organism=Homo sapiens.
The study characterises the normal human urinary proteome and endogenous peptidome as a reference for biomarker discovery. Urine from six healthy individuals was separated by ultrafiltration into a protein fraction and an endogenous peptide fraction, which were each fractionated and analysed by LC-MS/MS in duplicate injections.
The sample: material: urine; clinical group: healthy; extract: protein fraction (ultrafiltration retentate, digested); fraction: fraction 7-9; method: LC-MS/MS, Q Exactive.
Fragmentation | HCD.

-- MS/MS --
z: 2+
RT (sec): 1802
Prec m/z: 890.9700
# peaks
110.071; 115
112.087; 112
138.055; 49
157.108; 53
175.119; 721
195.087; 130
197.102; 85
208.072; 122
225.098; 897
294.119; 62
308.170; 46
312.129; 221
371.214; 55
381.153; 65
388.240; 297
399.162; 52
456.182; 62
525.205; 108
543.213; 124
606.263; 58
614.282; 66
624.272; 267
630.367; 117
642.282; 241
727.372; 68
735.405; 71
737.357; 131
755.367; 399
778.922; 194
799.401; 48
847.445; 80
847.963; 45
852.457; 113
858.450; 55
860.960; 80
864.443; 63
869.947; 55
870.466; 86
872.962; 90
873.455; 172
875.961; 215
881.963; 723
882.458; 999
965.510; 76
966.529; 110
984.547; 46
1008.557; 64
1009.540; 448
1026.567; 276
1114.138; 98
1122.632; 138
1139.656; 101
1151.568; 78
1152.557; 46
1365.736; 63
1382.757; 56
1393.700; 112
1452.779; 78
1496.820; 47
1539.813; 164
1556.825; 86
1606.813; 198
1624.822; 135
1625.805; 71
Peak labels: {"p-NH3²⁺": 882.46, "b2": 225.10, "p-H2O²⁺": 881.96, "y1": 175.12, "y9-NH3": 1009.54, "b8": 755.37, "y3": 388.24, "y9": 1026.57, "b7-H2O": 624.27, "b7": 642.28, "b3": 312.13, "b16": 1606.81, "y15²⁺": 778.92, "y15-NH3": 1539.81, "y10-NH3": 1122.63, "b8-H2O": 737.36, "b6": 543.21, "y5": 630.37, "Imm-H": 110.07, "b14": 1393.70, "Imm-R-NH3": 112.09, "b6-H2O": 525.21, "y10": 1139.66, "y15": 1556.83, "a2": 197.10, "y16²⁺": 847.45, "b12": 1151.57, "y14-NH3": 1452.78, "b10": 965.51, "y14²⁺": 735.41, "a8": 727.37, "b4-H2O": 381.15, "y9-H2O": 1008.56, "y13-NH3": 1365.74, "b3-H2O": 294.12, "b5": 456.18, "y3-NH3": 371.21, "y1-H2O": 157.11, "b4": 399.16, "y7-NH3": 799.40}
Assignment: SHSSGSVLPLGELEGRR
Certainty: 99%
Mods: none; Calculated monoisotopic mass: 1779.9228 Da; Mass error: +1.5 ppm; Matched intensity: 80%; Cleavages seen: 12 of 16; Species: Homo sapiens; Residues the ladder does not order: P9-L10, G11-E12, L13-E14, G15-R16